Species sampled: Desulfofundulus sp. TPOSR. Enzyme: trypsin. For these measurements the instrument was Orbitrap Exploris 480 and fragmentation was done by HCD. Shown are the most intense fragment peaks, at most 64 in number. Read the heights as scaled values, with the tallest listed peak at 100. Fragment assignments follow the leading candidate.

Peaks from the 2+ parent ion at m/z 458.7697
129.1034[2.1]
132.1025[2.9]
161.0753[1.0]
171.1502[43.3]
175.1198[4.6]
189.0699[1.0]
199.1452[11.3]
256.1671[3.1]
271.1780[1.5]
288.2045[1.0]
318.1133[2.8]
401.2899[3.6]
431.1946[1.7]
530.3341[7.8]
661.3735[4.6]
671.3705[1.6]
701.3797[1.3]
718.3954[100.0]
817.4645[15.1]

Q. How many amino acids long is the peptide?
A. Number of residues: 8.

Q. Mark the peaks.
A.
y6	718.3954
a2	171.1502
y7	817.4645
b2	199.1452
y4	530.3341
y1	175.1198
y5	661.3735
y3	401.2899
b3	256.1671
int GME	318.1133
y2-NH3	271.1780
y2	288.2045
int GM	189.0699
int GM-CO	161.0753

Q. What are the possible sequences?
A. VVGMEILR
Estimated confidence: near certain
Could also be: none found

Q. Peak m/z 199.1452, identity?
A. The identity of the m/z 199.1452 peak is b2: the first 2 residues (VV), charge 1+.

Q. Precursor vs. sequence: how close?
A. Error in ppm: +4.0 (calculated m/z 458.7679).